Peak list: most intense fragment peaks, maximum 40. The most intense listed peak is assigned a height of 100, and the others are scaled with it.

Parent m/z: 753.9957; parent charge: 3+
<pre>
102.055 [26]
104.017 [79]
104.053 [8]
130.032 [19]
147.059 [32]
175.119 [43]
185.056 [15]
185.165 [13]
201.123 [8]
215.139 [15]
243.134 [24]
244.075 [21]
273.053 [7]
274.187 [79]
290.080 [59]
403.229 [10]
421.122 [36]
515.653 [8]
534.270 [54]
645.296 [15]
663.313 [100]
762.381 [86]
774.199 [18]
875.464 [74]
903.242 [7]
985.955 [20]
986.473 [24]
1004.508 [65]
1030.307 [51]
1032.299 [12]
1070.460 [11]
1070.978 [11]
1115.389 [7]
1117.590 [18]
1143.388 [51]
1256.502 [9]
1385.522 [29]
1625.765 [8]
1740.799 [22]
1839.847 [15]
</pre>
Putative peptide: C[+71.0371]DMVDDEELLELVEMEVR + a sodium ion in place of a proton (+21.982 Da) (site open)
How sure: toss-up, 40%
Matched peaks: 102.055 -> immonium E | 104.053 -> immonium M | 147.059 -> a1 | 175.119 -> y1 | 215.139 -> internal EL-28 | 243.134 -> internal EL | 274.187 -> y2 | 290.080 -> b2 | 403.229 -> y3 | 421.122 -> b3 | 534.270 -> y4 | 645.296 -> y5-18 | 663.313 -> y5 | 762.381 -> y6 | 875.464 -> y7 | 985.955 -> y16^2 | 1004.508 -> y8 | 1030.307 -> b8 | 1117.590 -> y9 | 1143.388 -> b9 | 1385.522 -> b11 | 1625.765 -> y13 | 1740.799 -> y14

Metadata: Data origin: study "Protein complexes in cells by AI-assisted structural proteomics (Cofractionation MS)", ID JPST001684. The specimen is from Bacillus subtilis subsp. subtilis str. 168. The sample: strain: 168. Digestion: trypsin. The mass spectrometer was Q Exactive.